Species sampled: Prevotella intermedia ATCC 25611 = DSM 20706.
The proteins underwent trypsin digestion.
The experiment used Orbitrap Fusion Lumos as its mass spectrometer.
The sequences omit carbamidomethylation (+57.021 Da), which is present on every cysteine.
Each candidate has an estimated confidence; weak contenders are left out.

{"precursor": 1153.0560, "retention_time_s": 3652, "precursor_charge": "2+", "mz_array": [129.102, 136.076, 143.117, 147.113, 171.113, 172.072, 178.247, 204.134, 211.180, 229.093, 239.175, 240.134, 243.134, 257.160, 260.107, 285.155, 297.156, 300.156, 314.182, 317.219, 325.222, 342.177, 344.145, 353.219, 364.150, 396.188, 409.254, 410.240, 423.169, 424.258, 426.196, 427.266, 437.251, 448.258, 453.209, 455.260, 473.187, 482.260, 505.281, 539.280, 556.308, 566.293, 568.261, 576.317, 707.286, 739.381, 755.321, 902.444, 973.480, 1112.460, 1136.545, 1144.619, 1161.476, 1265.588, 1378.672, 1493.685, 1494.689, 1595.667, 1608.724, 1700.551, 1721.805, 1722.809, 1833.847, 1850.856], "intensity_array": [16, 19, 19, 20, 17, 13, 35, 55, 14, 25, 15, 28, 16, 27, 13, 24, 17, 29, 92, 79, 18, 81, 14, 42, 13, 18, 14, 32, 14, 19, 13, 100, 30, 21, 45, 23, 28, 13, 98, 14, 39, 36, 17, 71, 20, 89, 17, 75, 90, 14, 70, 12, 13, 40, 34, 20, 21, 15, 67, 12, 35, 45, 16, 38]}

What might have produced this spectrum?
GGGLGIELDDLEYAYYAGMLGK
Estimated confidence: 0.99
Also possible: nothing close

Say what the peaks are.
129.102 y1-H2O
136.076 Y immonium
143.117 internal GL-CO
147.113 y1
171.113 internal GL
172.072 b3
204.134 y2
243.134 internal IE
257.160 a4
260.107 internal AGM
285.155 b4
300.156 internal GIE
314.182 a5
317.219 y3
342.177 b5
344.145 internal LDD
364.150 internal EYA
423.169 internal YAGM
427.266 a6
437.251 b6-H2O
448.258 y4
455.260 b6
473.187 internal ELDD
505.281 y5
566.293 b7-H2O
576.317 y6
739.381 y7
902.444 y8
973.480 y9
1136.545 y10
1265.588 y11
1378.672 y12
1493.685 y13
1494.689 y13 isotope
1608.724 y14
1721.805 y15
1722.809 y15 isotope
1850.856 y16